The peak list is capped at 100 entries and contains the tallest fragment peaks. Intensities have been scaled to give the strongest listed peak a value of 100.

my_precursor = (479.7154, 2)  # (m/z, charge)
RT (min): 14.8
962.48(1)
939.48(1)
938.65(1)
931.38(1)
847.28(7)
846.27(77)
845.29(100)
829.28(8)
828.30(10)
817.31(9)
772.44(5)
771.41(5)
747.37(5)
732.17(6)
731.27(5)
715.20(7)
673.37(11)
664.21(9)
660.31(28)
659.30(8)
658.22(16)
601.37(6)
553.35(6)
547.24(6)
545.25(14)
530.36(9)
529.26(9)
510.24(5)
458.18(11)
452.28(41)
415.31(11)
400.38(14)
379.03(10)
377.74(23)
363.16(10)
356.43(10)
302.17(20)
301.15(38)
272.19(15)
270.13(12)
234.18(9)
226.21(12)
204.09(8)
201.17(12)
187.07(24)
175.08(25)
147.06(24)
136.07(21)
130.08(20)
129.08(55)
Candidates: {"EGNEQEPR": "99%"}
Formula: C37H59N13O17 | Mass error: +1.1 ppm | Intensity explained: 18% | Cleavages seen: 6 of 7 | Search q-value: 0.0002 | Source protein: Rhotekin-2 (XELAEV_18034479mg, A0A974CE97) | Organism: Xenopus laevis | Observed mass: 957.416 Da | Order not fixed by the main ion series: Q5-E6
Peak labels: y1+ (175.08), b2+ (187.07), y2+ (272.19), b3+ (301.15), y7++ (415.31), y4+ (529.26), y5+ (658.22), y5+ isotope (659.30)

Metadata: Sample species: Xenopus laevis. Experimental condition: material: egg extract; extract: biotinylated H3.3 N-terminal tail peptide pull-down, streptavidin beads. The protease used was trypsin. Instrument: Orbitrap Fusion (fragmentation by HCD). MS2 resolution: low (0.5 m/z tolerance).